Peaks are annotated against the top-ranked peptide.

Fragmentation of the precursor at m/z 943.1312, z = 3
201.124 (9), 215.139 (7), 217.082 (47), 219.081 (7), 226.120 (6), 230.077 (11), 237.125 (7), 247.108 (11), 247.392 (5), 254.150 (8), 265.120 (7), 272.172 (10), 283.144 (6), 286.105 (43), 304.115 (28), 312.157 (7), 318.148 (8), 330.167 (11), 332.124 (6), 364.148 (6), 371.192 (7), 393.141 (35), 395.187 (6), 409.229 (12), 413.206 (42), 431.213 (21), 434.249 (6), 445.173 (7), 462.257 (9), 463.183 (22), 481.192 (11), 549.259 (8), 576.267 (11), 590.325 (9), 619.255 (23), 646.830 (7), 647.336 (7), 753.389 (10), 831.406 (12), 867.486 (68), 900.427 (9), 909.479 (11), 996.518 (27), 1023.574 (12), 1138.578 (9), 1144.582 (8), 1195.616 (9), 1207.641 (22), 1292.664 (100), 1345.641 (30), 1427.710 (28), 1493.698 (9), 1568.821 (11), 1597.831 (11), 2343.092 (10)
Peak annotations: 217.082 (b2+), 254.150 (int. GVP), 272.172 (y2+), 286.105 (b3-H2O+), 304.115 (b3+), 364.148 (int. YEA), 409.229 (y3+), 434.249 (y7++), 867.486 (y7+), 1023.574 (y9+), 1427.710 (y13+), 1597.831 (y15+)
Possible peptides:
- TDSIYEASSLYGISAMDGVPFTLHPR (90%)
Modifications: none
Molecular formula: C126H191N31O41S
Mass error: +6.5 ppm
Explained intensity: 31%
Bond coverage: 8 of 25
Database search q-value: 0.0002
Protein match: Multivesicular body subunit 12A (Mvb12a, Q78HU3)
Taxon: Mus musculus

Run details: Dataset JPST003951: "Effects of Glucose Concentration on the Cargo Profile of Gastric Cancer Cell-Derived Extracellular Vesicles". organism=Mus musculus. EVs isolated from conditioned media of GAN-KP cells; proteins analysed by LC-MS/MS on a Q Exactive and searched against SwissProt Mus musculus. The sample was digested using trypsin. The spectra were recorded on Q Exactive.